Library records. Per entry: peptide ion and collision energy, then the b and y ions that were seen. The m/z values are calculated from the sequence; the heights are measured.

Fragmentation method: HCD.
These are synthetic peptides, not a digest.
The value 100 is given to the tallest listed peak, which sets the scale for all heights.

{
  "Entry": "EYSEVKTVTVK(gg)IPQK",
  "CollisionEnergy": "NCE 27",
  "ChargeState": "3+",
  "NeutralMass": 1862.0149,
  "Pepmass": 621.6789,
  "mz": [147.1128, 275.1714, 293.1132, 364.2267, 372.2242, 380.1452, 413.7609, 464.2847, 485.3082, 608.2562, 628.3903, 677.9244, 689.8643, 727.4461, 742.4457, 746.4063, 785.9618, 826.5145, 837.3989, 867.4935, 927.5622, 936.4673, 1026.6306, 1037.5150, 1127.6783, 1136.5834],
  "abundance": [10, 5, 10, 9, 100, 1, 12, 10, 37, 2, 22, 19, 2, 58, 9, 2, 76, 23, 4, 7, 30, 4, 5, 4, 8, 4],
  "ann": ["y1", "y2", "b2", "y5^2", "y3", "b3", "y6^2", "y7^2", "y4", "b5", "y10^2", "y11^2", "b11^2", "y5", "y12^2", "b12^2", "y13^2", "y6", "b7", "y14^2", "y7", "b8", "y8", "b9", "y9", "b10"]
}

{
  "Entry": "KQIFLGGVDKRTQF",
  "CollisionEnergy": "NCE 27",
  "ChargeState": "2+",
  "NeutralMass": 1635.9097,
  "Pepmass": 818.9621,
  "mz": [257.1608, 370.2449, 517.3133, 551.2936, 630.3973, 679.3886, 687.4188, 690.8853, 736.4226, 754.9146, 794.4155, 843.5087, 950.5054, 958.5356, 1007.5269, 1120.6110, 1267.6793, 1380.7634, 1508.8220],
  "abundance": [12, 32, 21, 11, 44, 88, 11, 36, 34, 63, 17, 9, 25, 55, 100, 54, 59, 31, 8],
  "ann": ["b2", "b3", "b4", "y4", "b5", "y5", "b6", "y12^2", "b13^2", "y13^2", "y6", "b8", "y8", "b9", "y9", "y10", "y11", "y12", "y13"]
}

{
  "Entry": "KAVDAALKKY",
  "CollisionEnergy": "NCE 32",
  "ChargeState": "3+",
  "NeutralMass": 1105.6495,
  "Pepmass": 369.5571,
  "mz": [182.0812, 200.1394, 276.1812, 299.2078, 310.1761, 311.6998, 347.2183, 404.7318, 414.2347, 438.2711, 454.2660, 463.2951, 485.2718, 489.7846, 551.3552, 556.3090, 622.3923, 669.3930, 693.4294, 797.4880, 808.4564],
  "abundance": [40, 7, 21, 14, 100, 26, 43, 26, 38, 62, 24, 2, 33, 33, 33, 12, 19, 2, 14, 2, 36],
  "ann": ["y1", "b2", "y4^2", "b3", "y2", "y5^2", "y6^2", "y7^2", "b4", "y3", "y8^2", "b9^2", "b5", "y9^2", "y4", "b6", "y5", "b7", "y6", "b8", "y7"]
}

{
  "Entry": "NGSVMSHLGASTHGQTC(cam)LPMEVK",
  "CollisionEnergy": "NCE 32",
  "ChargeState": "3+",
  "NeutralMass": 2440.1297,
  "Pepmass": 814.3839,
  "mz": [147.1128, 172.0717, 246.1812, 259.1037, 357.1554, 375.2238, 506.2643, 576.2446, 603.3171, 640.2960, 650.3129, 713.3035, 716.4011, 732.8361, 779.8713, 783.3599, 808.3820, 826.3876, 863.3752, 864.9240, 876.4318, 883.4091, 919.9172, 933.4535, 954.4462, 968.4437, 976.9695, 977.4794, 1033.9639, 1041.4781, 1042.4897, 1092.0239, 1105.5381, 1142.5259, 1162.5594, 1279.5848, 1299.6184, 1336.6062, 1464.6648, 1487.6981, 1615.7567, 1728.8407],
  "abundance": [49, 42, 60, 39, 4, 9, 5, 7, 100, 8, 17, 17, 16, 10, 4, 10, 42, 20, 28, 18, 15, 5, 31, 19, 7, 13, 35, 59, 11, 4, 28, 7, 5, 4, 41, 4, 11, 5, 4, 7, 12, 5],
  "ann": ["y1", "b2", "y2", "b3", "b7^2", "y3", "y4", "b6", "y5", "b13^2", "y11^2", "b7", "y6", "b15^2", "y14^2", "b16^2", "y15^2", "b8", "b17^2", "y16^2", "y7", "b9", "b18^2", "y17^2", "b10", "b19^2", "y18^2", "y8", "b20^2", "b11", "y19^2", "y20^2", "y9", "b12", "y10", "b13", "y11", "b14", "b15", "y13", "y15", "y16"]
}

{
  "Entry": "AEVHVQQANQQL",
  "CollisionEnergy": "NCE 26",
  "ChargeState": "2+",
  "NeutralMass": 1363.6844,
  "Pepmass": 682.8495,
  "mz": [132.1019, 201.0870, 260.1605, 300.1554, 388.2191, 396.7036, 432.2221, 437.2143, 489.2436, 502.2620, 536.2827, 553.2729, 573.2991, 617.3022, 664.3413, 701.3577, 792.3999, 829.4163, 863.4370, 977.4799, 1105.5385, 1233.5970],
  "abundance": [5, 8, 41, 2, 7, 10, 10, 22, 33, 8, 37, 100, 4, 52, 49, 5, 64, 3, 92, 83, 78, 5],
  "ann": ["y1", "b2", "y2", "b3", "y3", "b7^2", "b8^2", "b4", "b9^2", "y4", "b5", "b10^2", "y5", "b11^2", "b6", "y6", "b7", "y7", "b8", "b9", "b10", "b11"]
}

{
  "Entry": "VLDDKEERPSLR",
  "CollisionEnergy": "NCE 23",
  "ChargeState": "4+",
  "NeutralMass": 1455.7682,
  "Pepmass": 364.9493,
  "mz": [213.1598, 314.6981, 328.1867, 338.8612, 377.2035, 379.2194, 415.5458, 443.7407, 453.2405, 472.2878, 507.7882, 565.3016, 622.8151],
  "abundance": [3, 1, 1, 3, 26, 10, 45, 11, 100, 2, 8, 14, 21],
  "ann": ["b2", "y5^2", "b3", "y8^3", "y9^3", "y6^2", "y10^3", "y7^2", "y11^3", "y4", "y8^2", "y9^2", "y10^2"]
}

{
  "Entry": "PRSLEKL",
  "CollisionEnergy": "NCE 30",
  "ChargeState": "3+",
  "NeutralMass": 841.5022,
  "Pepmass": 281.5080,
  "mz": [127.5842, 132.1019, 171.1002, 227.6423, 254.1611, 260.1969, 292.1635, 341.1932, 356.2110, 373.2320, 389.2395, 454.2773, 583.3198],
  "abundance": [10, 27, 17, 8, 100, 32, 13, 59, 5, 6, 15, 52, 46],
  "ann": ["b2^2", "y1", "b3^2", "b4^2", "b2", "y2", "b5^2", "b3", "b6^2", "y6^2", "y3", "b4", "b5"]
}

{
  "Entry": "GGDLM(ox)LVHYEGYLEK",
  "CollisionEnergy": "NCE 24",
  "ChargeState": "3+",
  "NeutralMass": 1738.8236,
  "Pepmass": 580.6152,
  "mz": [115.0502, 147.1128, 230.0771, 276.1554, 343.1612, 420.2076, 451.2187, 490.1966, 519.7482, 569.2824, 603.2807, 609.3243, 625.8244, 699.3421, 702.3491, 738.3668, 755.8842, 813.3976, 901.4302, 1038.4891],
  "abundance": [11, 3, 21, 2, 6, 1, 1, 5, 27, 20, 3, 5, 36, 100, 2, 3, 44, 41, 7, 4],
  "ann": ["b2", "y1", "b3", "y2", "b4", "b8^2", "y7^2", "b5", "y8^2", "y9^2", "b6", "y5", "y10^2", "y11^2", "b7", "y6", "y12^2", "y13^2", "y7", "y8"]
}

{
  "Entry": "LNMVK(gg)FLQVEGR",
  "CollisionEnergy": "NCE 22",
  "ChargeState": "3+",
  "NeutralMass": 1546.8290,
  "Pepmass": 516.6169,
  "mz": [228.1343, 230.6293, 232.1404, 294.6586, 351.2007, 359.1747, 361.1830, 424.2284, 424.7349, 458.2432, 460.2514, 480.7704, 544.7997, 545.8038, 588.3100, 594.3339, 595.3380, 660.8583, 700.3810, 701.3940, 717.8798, 847.4495, 848.4625, 960.5335, 1088.5922, 1090.6003],
  "abundance": [64, 6, 10, 9, 14, 23, 35, 4, 11, 22, 73, 13, 15, 62, 98, 7, 58, 100, 14, 20, 49, 23, 24, 15, 4, 6],
  "ann": ["b2", "y4^2", "y2", "y5^2", "y6^2", "b3", "y3", "b6^2", "y7^2", "b4", "y4", "b7^2", "b8^2", "y8^2", "y5", "b9^2", "y9^2", "y10^2", "b5", "y6", "y11^2", "b6", "y7", "b7", "b8", "y8"]
}

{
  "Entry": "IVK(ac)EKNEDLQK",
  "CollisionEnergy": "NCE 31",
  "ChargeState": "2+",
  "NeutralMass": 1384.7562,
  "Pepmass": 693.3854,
  "mz": [147.1128, 213.1598, 275.1714, 383.2653, 388.2554, 437.7351, 499.7613, 503.2824, 512.3079, 556.3033, 587.3091, 620.3326, 632.3250, 636.8433, 640.4028, 746.3679, 754.4457, 874.4629, 883.4883, 998.5153, 1003.5055, 1111.5994, 1173.6110, 1239.6580, 1272.6794],
  "abundance": [28, 20, 15, 33, 24, 1, 11, 11, 9, 3, 100, 3, 7, 61, 3, 26, 4, 31, 6, 27, 43, 11, 49, 5, 3],
  "ann": ["y1", "b2", "y2", "b3", "y3", "y7^2", "b8^2", "y4", "b4", "b9^2", "y9^2", "b10^2", "y5", "y10^2", "b5", "y6", "b6", "y7", "b7", "b8", "y8", "b9", "y9", "b10", "y10"]
}

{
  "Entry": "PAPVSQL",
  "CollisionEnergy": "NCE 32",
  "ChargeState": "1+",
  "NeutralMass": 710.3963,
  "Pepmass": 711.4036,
  "mz": [169.0972, 260.1605, 266.1499, 347.1925, 365.2183, 446.2609, 452.2504, 543.3137, 580.3090, 614.3508],
  "abundance": [23, 9, 31, 27, 25, 2, 9, 100, 8, 10],
  "ann": ["b2", "y2", "b3", "y3", "b4", "y4", "b5", "y5", "b6", "y6"]
}

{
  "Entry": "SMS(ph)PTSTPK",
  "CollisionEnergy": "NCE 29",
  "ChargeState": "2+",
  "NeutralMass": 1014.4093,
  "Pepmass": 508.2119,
  "mz": [147.1128, 219.0798, 244.1656, 315.6765, 345.2133, 386.0782, 432.2453, 464.6959, 533.2930, 630.3457, 797.3441],
  "abundance": [20, 48, 39, 6, 10, 23, 8, 5, 13, 100, 52],
  "ann": ["y1", "b2", "y2", "y6^2", "y3", "b3", "y4", "y8^2", "y5", "y6", "y7"]
}

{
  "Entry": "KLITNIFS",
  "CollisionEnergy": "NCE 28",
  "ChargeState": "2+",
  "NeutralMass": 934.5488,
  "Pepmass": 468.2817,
  "mz": [106.0499, 242.1863, 253.1183, 342.2262, 355.2704, 456.3181, 570.3610, 683.4450, 830.5134],
  "abundance": [19, 2, 32, 2, 8, 2, 26, 100, 14],
  "ann": ["y1", "b2", "y2", "b6^2", "b3", "b4", "b5", "b6", "b7"]
}